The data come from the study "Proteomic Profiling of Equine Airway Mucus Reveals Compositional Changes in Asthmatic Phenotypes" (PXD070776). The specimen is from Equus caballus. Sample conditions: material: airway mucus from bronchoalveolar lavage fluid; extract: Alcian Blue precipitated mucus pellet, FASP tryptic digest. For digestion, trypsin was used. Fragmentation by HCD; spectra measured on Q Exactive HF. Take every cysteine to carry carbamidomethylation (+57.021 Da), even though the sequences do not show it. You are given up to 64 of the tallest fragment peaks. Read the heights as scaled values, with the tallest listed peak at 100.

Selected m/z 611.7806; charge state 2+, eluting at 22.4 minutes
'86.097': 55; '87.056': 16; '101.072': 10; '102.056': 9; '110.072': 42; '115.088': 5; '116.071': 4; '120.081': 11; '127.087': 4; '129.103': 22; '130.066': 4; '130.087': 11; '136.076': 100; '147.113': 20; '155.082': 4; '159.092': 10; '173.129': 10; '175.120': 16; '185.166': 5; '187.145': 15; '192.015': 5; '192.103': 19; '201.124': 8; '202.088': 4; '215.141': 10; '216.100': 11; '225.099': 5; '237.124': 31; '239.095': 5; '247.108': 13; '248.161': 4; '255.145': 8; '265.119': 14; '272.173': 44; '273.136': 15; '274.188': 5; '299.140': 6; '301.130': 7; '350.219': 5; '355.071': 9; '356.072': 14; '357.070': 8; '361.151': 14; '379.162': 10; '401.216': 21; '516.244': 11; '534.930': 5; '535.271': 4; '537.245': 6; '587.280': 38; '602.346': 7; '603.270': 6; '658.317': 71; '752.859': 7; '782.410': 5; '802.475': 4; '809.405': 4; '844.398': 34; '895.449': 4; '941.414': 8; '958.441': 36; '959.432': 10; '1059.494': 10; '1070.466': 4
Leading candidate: YTNWAADEPR
Chance of being right: 99%
Mods: none
Chemical formula: C54H75N15O18
Precursor error: +4.2 ppm
Intensity explained: 59%
Cleavages seen: 9 of 9
Protein match: Macrophage mannose receptor 1 (MRC1, A0A3Q2KUR5)
Residues: 1174-1183
Species: Equus caballus
Measured neutral mass: 1221.547 Da
Peak identities:
'86.097': 55 = ?; '87.056': 16 = Imm-N; '101.072': 10 = ?; '102.056': 9 = Imm-E; '110.072': 42 = ?; '115.088': 5 = ?; '116.071': 4 = ?; '120.081': 11 = ?; '127.087': 4 = ?; '129.103': 22 = ?; '130.066': 4 = ?; '130.087': 11 = ?; '136.076': 100 = Imm-Y; '147.113': 20 = ?; '155.082': 4 = ?; '159.092': 10 = Imm-W; '173.129': 10 = ?; '175.120': 16 = y1; '185.166': 5 = ?; '187.145': 15 = ?; '192.015': 5 = ?; '192.103': 19 = ?; '201.124': 8 = ?; '202.088': 4 = ?; '215.141': 10 = ?; '216.100': 11 = int TN; '225.099': 5 = ?; '237.124': 31 = a2; '239.095': 5 = ?; '247.108': 13 = b2-H2O; '248.161': 4 = ?; '255.145': 8 = y2-NH3; '265.119': 14 = b2; '272.173': 44 = y2; '273.136': 15 = int NW-CO; '274.188': 5 = ?; '299.140': 6 = ?; '301.130': 7 = int NW; '350.219': 5 = ?; '355.071': 9 = ?; '356.072': 14 = ?; '357.070': 8 = ?; '361.151': 14 = b3-H2O; '379.162': 10 = b3; '401.216': 21 = y3; '516.244': 11 = y4; '534.930': 5 = ?; '535.271': 4 = ?; '537.245': 6 = ?; '587.280': 38 = y5; '602.346': 7 = ?; '603.270': 6 = prec-NH3++; '658.317': 71 = y6; '752.859': 7 = ?; '782.410': 5 = ?; '802.475': 4 = ?; '809.405': 4 = ?; '844.398': 34 = y7; '895.449': 4 = ?; '941.414': 8 = y8-NH3; '958.441': 36 = y8; '959.432': 10 = ?; '1059.494': 10 = y9; '1070.466': 4 = ?